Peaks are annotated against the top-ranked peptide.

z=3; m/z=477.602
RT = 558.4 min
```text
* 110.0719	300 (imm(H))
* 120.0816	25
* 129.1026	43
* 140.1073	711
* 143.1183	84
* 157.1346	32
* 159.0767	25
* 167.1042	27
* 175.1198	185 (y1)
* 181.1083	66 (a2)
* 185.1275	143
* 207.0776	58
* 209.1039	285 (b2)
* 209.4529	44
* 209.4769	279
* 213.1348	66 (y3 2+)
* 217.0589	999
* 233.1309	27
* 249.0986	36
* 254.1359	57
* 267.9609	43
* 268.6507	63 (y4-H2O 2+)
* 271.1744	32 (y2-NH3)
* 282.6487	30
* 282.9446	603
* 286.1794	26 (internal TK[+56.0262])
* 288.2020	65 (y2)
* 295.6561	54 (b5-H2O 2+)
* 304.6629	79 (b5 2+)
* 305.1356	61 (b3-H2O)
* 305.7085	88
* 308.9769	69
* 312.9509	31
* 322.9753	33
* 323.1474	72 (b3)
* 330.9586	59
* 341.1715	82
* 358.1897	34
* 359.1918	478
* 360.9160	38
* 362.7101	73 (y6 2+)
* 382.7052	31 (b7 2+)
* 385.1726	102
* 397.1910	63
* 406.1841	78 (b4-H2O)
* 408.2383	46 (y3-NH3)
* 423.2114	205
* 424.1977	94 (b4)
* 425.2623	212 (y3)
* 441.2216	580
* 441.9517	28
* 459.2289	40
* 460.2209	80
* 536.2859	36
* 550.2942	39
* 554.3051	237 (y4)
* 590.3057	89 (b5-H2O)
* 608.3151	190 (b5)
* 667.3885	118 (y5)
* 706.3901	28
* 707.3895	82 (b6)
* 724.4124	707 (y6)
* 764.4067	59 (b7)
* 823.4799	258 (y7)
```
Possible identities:
* HANTK[+56.0262]VGLEHLR - 90%
Mods: propionylation on K5 | Molecular formula: C62H103N21O18 | Bond coverage: 10 of 11 | Source protein: Collagen alpha-3(VI) chain (COL6A3, P12111) | Organism: Homo sapiens | Neutral mass: 1429.784 Da | Order not shown by the fragments: H1-A2

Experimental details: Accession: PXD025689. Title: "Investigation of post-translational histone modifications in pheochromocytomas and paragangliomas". The sample under study is from Homo sapiens. Experimental condition: extract: histone enrichment, propionylation and phenyl isocyanate derivatisation. Protease used: trypsin. Run on Q Exactive HF.